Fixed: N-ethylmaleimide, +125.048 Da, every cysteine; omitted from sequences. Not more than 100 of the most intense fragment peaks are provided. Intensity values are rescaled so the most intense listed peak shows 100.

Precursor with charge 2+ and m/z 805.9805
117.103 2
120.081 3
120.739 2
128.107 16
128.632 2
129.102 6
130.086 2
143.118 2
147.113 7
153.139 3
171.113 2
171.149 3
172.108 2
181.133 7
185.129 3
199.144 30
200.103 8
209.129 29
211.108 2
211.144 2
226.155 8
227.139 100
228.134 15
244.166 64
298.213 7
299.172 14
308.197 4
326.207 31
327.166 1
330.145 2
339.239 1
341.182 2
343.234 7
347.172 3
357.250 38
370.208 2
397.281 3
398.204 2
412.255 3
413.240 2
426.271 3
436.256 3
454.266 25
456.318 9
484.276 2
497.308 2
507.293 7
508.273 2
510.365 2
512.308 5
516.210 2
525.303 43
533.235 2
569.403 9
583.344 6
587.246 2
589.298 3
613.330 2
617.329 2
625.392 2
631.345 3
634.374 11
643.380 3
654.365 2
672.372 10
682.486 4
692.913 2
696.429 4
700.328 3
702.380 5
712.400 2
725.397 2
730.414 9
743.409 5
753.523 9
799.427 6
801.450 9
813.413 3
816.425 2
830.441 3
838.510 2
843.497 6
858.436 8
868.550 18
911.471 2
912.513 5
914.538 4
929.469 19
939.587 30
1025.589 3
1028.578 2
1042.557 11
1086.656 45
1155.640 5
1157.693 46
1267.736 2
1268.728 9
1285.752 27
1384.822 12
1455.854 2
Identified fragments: {"147.113": "y1", "244.166": "y2", "357.250": "y3", "456.318": "y4", "569.403": "y5", "682.486": "y6", "753.523": "y7", "868.550": "y8", "939.587": "y9", "1086.656": "y10", "1157.693": "y11", "1285.752": "y12", "643.380": "y12^2+", "1384.822": "y13", "692.913": "y13^2+", "1455.854": "y14", "227.139": "b2", "326.207": "b3", "454.266": "b4", "525.303": "b5", "672.372": "b6", "743.409": "b7", "858.436": "b8", "929.469": "b9", "1042.557": "b10", "1155.640": "b11", "129.102": "y1-18", "130.086": "y1-17", "226.155": "y2-18", "339.239": "y3-18", "1267.736": "y12-18", "1268.728": "y12-17", "634.374": "y12-18^2+", "209.129": "b2-18", "308.197": "b3-18", "436.256": "b4-18", "507.293": "b5-18", "508.273": "b5-17", "654.365": "b6-18", "725.397": "b7-18", "911.471": "b9-18", "128.107": "a1", "199.144": "a2", "298.213": "a3", "426.271": "a4", "497.308": "a5", "830.441": "a8", "143.118": "int. AV-28", "171.113": "int. AV", "172.108": "int. QA-28", "185.129": "int. AL", "200.103": "int. QA", "211.144": "int. IP", "228.134": "int. VQ", "299.172": "int. AVQ", "347.172": "int. QAF", "370.208": "int. AVQA", "397.281": "int. ALLV", "413.240": "int. DALL", "120.081": "immonium F"}
Match: (ac)-LAVQAFADALLVIPK, tentative, 55%
Observed mass: 1609.946 Da

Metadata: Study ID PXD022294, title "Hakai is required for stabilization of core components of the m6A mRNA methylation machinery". Material from Drosophila melanogaster was analysed. The digesting enzyme was trypsin. The spectra come from Q Exactive Plus, and fragmentation was by HCD.